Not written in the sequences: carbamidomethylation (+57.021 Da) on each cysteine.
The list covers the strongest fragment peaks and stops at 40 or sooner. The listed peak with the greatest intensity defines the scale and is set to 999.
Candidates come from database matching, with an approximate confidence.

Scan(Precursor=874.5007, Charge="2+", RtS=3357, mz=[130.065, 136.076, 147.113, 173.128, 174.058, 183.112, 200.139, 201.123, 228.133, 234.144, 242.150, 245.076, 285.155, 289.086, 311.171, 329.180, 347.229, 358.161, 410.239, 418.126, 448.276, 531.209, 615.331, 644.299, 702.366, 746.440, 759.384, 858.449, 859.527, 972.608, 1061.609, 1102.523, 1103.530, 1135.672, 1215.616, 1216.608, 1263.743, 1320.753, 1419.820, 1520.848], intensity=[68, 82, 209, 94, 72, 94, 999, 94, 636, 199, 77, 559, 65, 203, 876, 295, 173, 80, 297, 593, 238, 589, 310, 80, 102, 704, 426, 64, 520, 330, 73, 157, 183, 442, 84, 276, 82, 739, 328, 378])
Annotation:
136.076	immonium Y
147.113	y1
173.128	internal-TV-CO
183.112	internal-TV-H2O
200.139	a2
201.123	internal-TV
228.133	b2
234.144	y2
242.150	internal-QL
285.155	internal-VGQ
311.171	b3-H2O
329.180	b3
347.229	y3
410.239	b4-H2O
448.276	y4
746.440	y7
859.527	y8
972.608	y9
1135.672	y10
1320.753	y12
1419.820	y13
Top hit: NITVGQYLLGQLTLSK
Certainty: 0.99
Other possibilities: none close
Intensity explained: 63% | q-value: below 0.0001 | Source protein: Tripeptidyl-peptidase 2 (NEZAVI_LOCUS9684, A0A9P0HEE7) | Neutral mass: 1746.987 Da

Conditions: organism=Nezara viridula. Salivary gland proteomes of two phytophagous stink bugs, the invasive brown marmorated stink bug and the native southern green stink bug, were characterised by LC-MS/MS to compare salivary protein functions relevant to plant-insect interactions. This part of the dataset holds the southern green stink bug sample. Experimental condition: material: salivary glands; sex and stage: mature female; extract: soluble protein extract, trypsin digest. For digestion, trypsin was used. Recorded on Q Exactive Plus.